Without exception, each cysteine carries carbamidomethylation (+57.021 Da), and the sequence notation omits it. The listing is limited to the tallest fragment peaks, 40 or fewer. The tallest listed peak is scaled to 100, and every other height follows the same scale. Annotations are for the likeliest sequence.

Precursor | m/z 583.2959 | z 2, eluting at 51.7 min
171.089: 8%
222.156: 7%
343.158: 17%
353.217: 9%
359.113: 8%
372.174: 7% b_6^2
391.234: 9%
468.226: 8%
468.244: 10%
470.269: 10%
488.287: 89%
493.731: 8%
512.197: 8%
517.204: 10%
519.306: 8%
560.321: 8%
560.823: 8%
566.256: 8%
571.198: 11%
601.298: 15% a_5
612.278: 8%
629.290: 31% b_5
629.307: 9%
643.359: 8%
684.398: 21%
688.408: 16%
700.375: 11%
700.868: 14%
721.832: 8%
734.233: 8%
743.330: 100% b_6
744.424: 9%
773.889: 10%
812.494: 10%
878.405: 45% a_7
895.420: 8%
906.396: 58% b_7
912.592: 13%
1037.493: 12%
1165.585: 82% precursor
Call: [+42.0106]-SDDRINYLK
Match confidence: 0.80
Close rivals: anything else, 0.20
Observed mass: 1164.577 Da

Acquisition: Species sampled: Schizosaccharomyces pombe 927. Anti-cMyc immunoprecipitation from mitochondria (Mg2+), short SDS-PAGE migration, Coomassie staining, in-gel trypsin digestion; nanoElute C18 Aurora column 100 min gradient, timsTOF Pro PASEF DDA, m/z 100-1700. Sample details: material: mitochondria; extract: anti-cMyc immunoprecipitate. Protein cleavage by trypsin. Instrument used: timsTOF Pro.